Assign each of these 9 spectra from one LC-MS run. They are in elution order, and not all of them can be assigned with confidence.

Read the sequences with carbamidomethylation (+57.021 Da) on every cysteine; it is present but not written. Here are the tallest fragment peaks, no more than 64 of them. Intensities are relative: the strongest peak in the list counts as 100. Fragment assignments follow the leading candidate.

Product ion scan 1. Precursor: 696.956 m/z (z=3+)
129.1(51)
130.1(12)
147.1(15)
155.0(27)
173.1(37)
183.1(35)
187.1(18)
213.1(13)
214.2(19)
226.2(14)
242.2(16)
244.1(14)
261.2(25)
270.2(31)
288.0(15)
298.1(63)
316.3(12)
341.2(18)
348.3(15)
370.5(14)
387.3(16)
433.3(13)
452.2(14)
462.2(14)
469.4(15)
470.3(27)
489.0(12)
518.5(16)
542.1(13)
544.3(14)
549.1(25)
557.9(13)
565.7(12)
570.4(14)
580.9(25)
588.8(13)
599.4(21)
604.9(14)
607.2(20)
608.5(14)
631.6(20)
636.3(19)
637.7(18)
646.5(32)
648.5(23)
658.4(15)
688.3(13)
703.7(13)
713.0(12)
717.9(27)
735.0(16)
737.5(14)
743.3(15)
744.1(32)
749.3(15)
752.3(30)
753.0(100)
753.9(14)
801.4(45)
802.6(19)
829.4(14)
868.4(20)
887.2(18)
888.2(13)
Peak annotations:
147.1 y1 +K
261.2 y2 +N
348.3 y3 +S
462.2 y4 +N
549.1 y5 +S
636.3 y6 +S
749.3 y7 +I
753.0 y13++
801.4 y14++ +P
316.3 b3 +EAD
387.3 b4 +A
129.1 y1-H2O
646.5 y12-H3PO4++
183.1 b2-H2O
298.1 b3-H2O
470.3 b5-H2O
173.1 a2
288.0 a3
Candidate peptides:
* EADATPDDDRSS[Phospho]ISSNSNK - 55%
* EADATPDDDRS[Phospho]SISSNSNK - 40%
Organism: Saccharomyces cerevisiae

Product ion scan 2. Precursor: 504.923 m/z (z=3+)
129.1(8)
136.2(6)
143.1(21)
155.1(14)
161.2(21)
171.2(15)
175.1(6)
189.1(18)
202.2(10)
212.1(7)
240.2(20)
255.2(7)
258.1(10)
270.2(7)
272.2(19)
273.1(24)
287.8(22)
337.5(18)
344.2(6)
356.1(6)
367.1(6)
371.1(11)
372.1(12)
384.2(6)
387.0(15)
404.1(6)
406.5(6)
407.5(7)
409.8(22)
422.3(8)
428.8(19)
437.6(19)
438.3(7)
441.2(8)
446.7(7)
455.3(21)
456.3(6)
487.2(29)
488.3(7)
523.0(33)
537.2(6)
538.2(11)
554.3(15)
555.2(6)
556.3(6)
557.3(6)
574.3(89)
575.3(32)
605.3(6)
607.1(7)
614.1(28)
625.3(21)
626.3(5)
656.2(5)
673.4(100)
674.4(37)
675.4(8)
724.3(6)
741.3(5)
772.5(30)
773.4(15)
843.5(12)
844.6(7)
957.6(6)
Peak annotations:
175.1 y1 +R
272.2 y2 +P
487.2 y4 +SK
574.3 y5 +S
287.8 y5++
673.4 y6 +V
337.5 y6++
772.5 y7 +V
843.5 y8 +A
422.3 y8++
957.6 y9 +N
523.0 y10++ +S
189.1 b2 +ST
356.1 b3 +S[Phospho]
741.3 b7
255.2 y2-NH3
614.1 y12-H3PO4++
171.2 b2-H2O
258.1 b3-H3PO4
538.2 b5-H2O
161.2 a2
441.2 a4
371.1 b7++ or b4-H3PO4
488.3 y4 iso1
575.3 y5 iso1
674.4 y6 iso1
773.4 y7 iso1
844.6 y8 iso1
Candidate peptides:
* STS[Phospho]ISNAVVSSKPR - 80%
* S[Phospho]TSISNAVVSSKPR - 10%
* ST[Phospho]SISNAVVSSKPR - 5%
Organism: Saccharomyces cerevisiae

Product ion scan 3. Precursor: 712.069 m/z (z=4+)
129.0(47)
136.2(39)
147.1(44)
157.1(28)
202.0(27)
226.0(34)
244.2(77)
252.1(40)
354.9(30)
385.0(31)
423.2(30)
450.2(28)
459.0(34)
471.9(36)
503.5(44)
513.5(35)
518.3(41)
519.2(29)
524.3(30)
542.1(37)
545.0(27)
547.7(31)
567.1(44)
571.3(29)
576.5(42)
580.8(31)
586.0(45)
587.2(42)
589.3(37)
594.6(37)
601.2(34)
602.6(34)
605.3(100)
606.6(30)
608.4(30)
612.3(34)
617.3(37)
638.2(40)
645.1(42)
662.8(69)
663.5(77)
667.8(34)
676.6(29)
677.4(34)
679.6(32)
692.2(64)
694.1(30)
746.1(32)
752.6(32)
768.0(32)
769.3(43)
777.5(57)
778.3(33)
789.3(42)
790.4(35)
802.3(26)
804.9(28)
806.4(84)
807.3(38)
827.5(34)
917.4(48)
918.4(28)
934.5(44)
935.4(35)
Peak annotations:
518.3 y4
605.3 y5 +S
692.2 y6 +S
806.4 y7 +N
934.5 y8 +Q
676.6 b11++
777.5 b13++ +SN
157.1 y1-H2O
423.2 b4-H3PO4
571.3 b10-H3PO4++
807.3 y7 iso1
Candidate peptides:
* TTHT[Phospho]PNRSS[Phospho]PLSNVTSAQNSSSQQR - 45%
* T[Phospho]THTPNRSS[Phospho]PLSNVTSAQNSSSQQR - 15%
* TTHT[Phospho]PNRS[Phospho]SPLSNVTSAQNSSSQQR - 10%
* TT[Phospho]HTPNRSS[Phospho]PLSNVTSAQNSSSQQR - 5%

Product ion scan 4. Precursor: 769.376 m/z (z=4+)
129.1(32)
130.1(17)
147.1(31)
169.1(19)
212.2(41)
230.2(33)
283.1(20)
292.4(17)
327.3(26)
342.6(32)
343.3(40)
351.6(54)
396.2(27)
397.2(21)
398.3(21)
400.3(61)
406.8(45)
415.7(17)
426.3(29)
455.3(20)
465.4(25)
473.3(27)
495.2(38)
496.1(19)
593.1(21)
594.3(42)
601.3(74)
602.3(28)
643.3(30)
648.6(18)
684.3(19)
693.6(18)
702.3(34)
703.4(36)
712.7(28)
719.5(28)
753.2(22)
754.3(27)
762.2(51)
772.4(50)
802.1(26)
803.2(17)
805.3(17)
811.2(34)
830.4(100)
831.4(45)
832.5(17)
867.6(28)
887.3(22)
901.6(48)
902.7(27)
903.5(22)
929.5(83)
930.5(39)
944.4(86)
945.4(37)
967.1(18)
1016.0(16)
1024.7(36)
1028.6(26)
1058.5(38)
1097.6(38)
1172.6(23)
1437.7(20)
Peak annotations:
147.1 y1 +K
343.3 y3 +PV
400.3 y4 +G
643.3 y6 +NE
772.4 y7 +E
887.3 y8 +D
944.4 y9 +G
1058.5 y10 +N
1172.6 y11 +N
473.3 b4
601.3 b5 +Q
702.3 b6 +T
351.6 b6++
830.4 b7 +Q
415.7 b7++
929.5 b8 +V
465.4 b8++
1028.6 b9 +V
811.2 b14++
455.3 b4-H2O
684.3 b6-H2O
1097.6 b10-H3PO4
648.6 b12-H3PO4++
712.7 b13-H3PO4++
762.2 b14-H3PO4++
802.1 b14-H2O++
867.6 b16-H3PO4++
129.1 a1 or y1-H2O
602.3 b5 iso1
831.4 b7 iso1
930.5 b8 iso1
945.4 y9 iso1
Candidate peptides:
* RNTTQTQVVS[Phospho]PTKVPNANNGDENEGPVK - 90%
* RNTTQTQVVSPT[Phospho]KVPNANNGDENEGPVK - 5%
Modifications: phosphorylation on S10 | Intensity explained: 60% | Cleavages seen: 16 of 27 | Organism: Saccharomyces cerevisiae

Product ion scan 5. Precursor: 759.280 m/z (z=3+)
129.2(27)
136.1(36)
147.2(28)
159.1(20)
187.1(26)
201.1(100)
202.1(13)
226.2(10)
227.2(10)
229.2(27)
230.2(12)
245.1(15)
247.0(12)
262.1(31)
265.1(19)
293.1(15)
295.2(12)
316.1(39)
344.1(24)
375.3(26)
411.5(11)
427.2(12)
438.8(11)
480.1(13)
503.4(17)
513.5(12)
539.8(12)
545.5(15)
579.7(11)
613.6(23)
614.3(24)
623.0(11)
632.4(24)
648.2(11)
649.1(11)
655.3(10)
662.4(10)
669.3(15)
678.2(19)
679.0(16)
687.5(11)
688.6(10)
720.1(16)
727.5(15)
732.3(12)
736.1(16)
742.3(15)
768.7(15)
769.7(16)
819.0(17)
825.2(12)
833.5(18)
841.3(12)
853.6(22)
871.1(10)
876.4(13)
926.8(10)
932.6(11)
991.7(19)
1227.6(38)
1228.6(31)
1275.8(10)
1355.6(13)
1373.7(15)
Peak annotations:
147.2 y1 +K
262.1 y2 +D
375.3 y3 +L
503.4 y4 +K
632.4 y5 +E
876.4 y7 +ED
438.8 y7++
229.2 b2 +VE
344.1 b3 +D
129.2 y1-H2O
245.1 y2-NH3
201.1 a2
316.1 a3
136.1 Y immonium
Candidate peptides:
* VEDAEYES[Phospho]S[Phospho]DDEDEKLDK - 65%
* VEDAEY[Phospho]ESS[Phospho]DDEDEKLDK - 15%
* VEDAEY[Phospho]ES[Phospho]SDDEDEKLDK - 15%
Organism: Saccharomyces cerevisiae

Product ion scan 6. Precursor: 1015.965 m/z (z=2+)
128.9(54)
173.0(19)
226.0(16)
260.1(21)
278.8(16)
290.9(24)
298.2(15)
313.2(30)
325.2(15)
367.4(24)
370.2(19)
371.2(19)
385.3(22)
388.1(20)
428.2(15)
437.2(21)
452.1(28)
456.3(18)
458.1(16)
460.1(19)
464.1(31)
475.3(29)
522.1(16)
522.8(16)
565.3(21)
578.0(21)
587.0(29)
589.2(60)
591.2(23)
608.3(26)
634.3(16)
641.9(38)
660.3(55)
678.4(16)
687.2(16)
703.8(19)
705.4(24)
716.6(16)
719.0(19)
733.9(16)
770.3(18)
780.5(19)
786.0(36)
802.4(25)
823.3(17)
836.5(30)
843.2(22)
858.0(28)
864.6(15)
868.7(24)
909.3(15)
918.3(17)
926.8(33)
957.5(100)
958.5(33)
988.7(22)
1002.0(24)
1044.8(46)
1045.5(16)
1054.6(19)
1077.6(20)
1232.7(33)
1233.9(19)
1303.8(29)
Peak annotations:
260.1 y2 +LK
388.1 y3 +Q
475.3 y4 +S
589.2 y5 +N
660.3 y6 +A
957.5 y9 +PSI
1044.8 y10 +S
522.8 y10++
1232.7 y12 +TS
1303.8 y13 +A
370.2 y3-H2O
802.4 b9-H3PO4
298.2 a3
958.5 y9 iso1
1233.9 y12 iso1
Candidate peptides:
* ASS[Phospho]SNNSATSSPSIANSQLK - 25%
* ASSS[Phospho]NNSATSSPSIANSQLK - 25%
* AS[Phospho]SSNNSATSSPSIANSQLK - 20%
* ASSSNNS[Phospho]ATSSPSIANSQLK - 20%
Organism: Saccharomyces cerevisiae

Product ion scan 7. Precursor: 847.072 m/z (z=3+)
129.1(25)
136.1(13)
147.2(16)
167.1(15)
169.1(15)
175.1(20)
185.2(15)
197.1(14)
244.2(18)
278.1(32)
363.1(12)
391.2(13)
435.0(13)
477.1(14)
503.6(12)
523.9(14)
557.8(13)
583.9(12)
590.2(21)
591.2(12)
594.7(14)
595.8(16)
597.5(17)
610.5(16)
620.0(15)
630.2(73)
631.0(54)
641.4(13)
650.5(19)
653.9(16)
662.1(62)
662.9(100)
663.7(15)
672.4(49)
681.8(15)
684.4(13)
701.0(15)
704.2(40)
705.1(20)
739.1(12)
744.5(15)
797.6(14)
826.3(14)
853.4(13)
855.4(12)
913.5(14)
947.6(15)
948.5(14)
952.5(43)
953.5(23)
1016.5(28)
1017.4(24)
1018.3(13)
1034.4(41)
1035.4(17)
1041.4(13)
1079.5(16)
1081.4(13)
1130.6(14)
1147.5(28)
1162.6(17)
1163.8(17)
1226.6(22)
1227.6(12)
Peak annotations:
175.1 y1 +R
167.1 y3++ +SA
590.2 y5 +QE
1034.4 y9
1147.5 y10 +L
244.2 b2 +RS
826.3 b7
913.5 b8 +S
641.4 b6-H3PO4
704.2 b14-H3PO4++
744.5 b14-H2O++
129.1 a1
1035.4 y9 iso1
Candidate peptides:
* RSTS[Phospho]NLSSPSPVVLSNNEQESAR - 45%
* RST[Phospho]SNLSSPSPVVLSNNEQESAR - 25%
* RS[Phospho]TSNLSSPSPVVLSNNEQESAR - 20%
Organism: Saccharomyces cerevisiae

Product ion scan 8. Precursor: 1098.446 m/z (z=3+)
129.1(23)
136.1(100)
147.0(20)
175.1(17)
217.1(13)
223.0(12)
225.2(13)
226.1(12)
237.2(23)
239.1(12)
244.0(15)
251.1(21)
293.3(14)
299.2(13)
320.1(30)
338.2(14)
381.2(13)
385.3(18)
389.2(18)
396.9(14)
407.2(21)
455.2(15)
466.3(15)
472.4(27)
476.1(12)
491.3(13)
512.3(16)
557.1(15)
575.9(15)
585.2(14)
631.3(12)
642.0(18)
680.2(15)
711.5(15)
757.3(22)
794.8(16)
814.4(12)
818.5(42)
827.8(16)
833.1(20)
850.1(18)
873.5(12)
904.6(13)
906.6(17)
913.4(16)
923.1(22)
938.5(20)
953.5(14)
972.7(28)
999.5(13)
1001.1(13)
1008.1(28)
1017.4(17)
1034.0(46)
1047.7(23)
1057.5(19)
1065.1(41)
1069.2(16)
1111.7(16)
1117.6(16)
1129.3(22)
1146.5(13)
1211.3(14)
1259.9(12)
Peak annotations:
385.3 y3 +HTK
472.4 y4 +S
293.3 y5++ +I
814.4 y7 +ND
1057.5 y9 +KD
1259.9 y21++
175.1 b2 +SS
338.2 b3 +Y
512.3 b5 +SS
129.1 y1-H2O
455.2 y4-NH3
320.1 b3-H2O
407.2 b4-H2O
147.0 y1 or a2
585.2 y5 or a6
136.1 Y immonium
Candidate peptides:
* SSYSSTYYENALT[Phospho]DDDNDDKDNDISHTK - 35%
* SSYSST[Phospho]YYENALTDDDNDDKDNDISHTK - 15%
* SSYSSTYY[Phospho]ENALTDDDNDDKDNDISHTK - 10%
* SSYSS[Phospho]TYYENALTDDDNDDKDNDISHTK - 10%

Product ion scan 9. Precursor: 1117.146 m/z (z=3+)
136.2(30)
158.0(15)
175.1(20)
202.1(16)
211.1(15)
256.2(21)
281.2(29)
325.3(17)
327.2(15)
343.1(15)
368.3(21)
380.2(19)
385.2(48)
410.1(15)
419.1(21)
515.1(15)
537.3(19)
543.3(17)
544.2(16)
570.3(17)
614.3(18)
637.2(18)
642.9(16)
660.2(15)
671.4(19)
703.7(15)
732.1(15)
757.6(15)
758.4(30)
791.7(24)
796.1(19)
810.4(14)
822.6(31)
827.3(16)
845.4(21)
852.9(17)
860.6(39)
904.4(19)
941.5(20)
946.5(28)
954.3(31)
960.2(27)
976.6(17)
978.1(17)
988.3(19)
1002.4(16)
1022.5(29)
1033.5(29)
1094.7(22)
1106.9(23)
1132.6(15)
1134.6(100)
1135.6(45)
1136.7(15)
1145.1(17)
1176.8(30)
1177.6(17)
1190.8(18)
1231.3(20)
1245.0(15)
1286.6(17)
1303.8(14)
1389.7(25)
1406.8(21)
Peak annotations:
175.1 y1 +R
385.2 y3 +PL
570.3 y5 +AN
671.4 y6 +T
758.4 y7 +S
845.4 y8 +S
946.5 y9 +T
1033.5 y10 +S
1134.6 y11 +T
1406.8 y14 +SNA
810.4 y16++ +NV
827.3 b6
158.0 y1-NH3
368.3 y3-NH3
1389.7 y14-NH3
380.2 b3-H3PO4
543.3 b4-H3PO4
614.3 b5-H3PO4
136.2 Y immonium
1135.6 y11 iso1
Candidate peptides:
* FYS[Phospho]YADMLSDDNNNNVSNATSTSSTANPLR - 70%
* FYSYADMLS[Phospho]DDNNNNVSNATSTSSTANPLR - 20%
Organism: Saccharomyces cerevisiae

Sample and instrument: In terms of species, the sample is from Saccharomyces cerevisiae. Cleavage enzyme: trypsin. Acquired on Orbitrap Fusion Lumos. MS2 resolution: low (0.5 m/z tolerance).